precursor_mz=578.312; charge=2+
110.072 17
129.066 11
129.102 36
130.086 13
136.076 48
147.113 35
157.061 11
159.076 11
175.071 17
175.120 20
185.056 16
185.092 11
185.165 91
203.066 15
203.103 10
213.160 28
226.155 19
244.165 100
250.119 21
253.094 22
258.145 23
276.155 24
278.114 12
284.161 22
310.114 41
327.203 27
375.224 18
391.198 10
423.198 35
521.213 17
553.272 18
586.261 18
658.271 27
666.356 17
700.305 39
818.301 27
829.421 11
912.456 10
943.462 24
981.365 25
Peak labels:
* 147.113 = y1 +K
* 244.165 = y2 +P
* 553.272 = y5 +GHD
* 666.356 = y6 +L
* 829.421 = y7 +Y
* 943.462 = y8 +N
* 213.160 = b2 +LV
* 327.203 = b3 +N
* 912.456 = b8
* 129.102 = y1-H2O
* 130.086 = y1-NH3
* 226.155 = y2-H2O
* 185.165 = a2
* 250.119 = int(NY-CO)
* 253.094 = int(HD)
* 278.114 = int(NY)
* 310.114 = int(GHD)
* 391.198 = int(NYL)
* 423.198 = int(LGHD)
* 110.072 = Imm-H
* 136.076 = Imm-Y
Best hit: LVNYLGHDPK (0.99)
Modified residues: none
Bond coverage: 6 of 9
Measured neutral mass: 1154.609 Da
Order taken from the database: L1-V2, G6-D8

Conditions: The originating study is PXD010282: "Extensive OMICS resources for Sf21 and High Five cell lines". The study covers Spodoptera frugiperda and Trichoplusia ni. The sample: strain: Sf21; material: cells; extract: tryptic peptides, high pH reversed-phase prefractionated; method: MaxQuant Andromeda peak list, HCD FTMS. Digestion of the proteins employed trypsin. Where isotope peaks gave a fragment's charge, it was converted to its singly charged m/z.